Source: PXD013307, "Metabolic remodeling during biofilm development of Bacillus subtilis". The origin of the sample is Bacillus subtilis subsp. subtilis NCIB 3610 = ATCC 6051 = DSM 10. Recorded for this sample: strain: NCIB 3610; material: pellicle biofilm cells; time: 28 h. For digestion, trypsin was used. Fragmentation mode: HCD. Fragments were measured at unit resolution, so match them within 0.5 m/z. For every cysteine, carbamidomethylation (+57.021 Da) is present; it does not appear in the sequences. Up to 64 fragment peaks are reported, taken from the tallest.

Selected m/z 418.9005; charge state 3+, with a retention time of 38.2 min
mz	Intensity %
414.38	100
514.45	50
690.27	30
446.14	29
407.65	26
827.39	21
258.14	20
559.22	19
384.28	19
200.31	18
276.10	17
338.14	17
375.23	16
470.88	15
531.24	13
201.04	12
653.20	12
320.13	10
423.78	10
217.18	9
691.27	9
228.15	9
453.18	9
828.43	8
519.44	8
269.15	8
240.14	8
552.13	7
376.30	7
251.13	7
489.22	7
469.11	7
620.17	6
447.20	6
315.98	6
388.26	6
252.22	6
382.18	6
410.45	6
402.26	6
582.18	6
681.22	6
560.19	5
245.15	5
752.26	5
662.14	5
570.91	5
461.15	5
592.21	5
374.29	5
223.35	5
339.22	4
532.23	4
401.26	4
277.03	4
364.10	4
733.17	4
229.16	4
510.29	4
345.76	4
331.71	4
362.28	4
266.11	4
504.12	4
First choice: NISIHMLAVEK (prob. 0.99)
Precursor mass error: -0.4 ppm; Share of listed intensity explained: 51%; Bond coverage: 9 of 10; Species: Bacillus subtilis; Observed mass: 1253.680 Da; Residues the ladder does not order: E10-K11
Matched peaks: b2 = 228.15; y2-H2O = 258.14; y2 = 276.10; y6^2 = 345.76; y3 = 375.23; y7^2 = 414.38; y4 = 446.14; y4 13C = 447.20; y8^2 = 470.88; y9^2 = 514.45; y5 = 559.22; y5 13C = 560.19; y10^2 = 570.91; y6 = 690.27; y6 13C = 691.27; y7 = 827.39; y7 13C = 828.43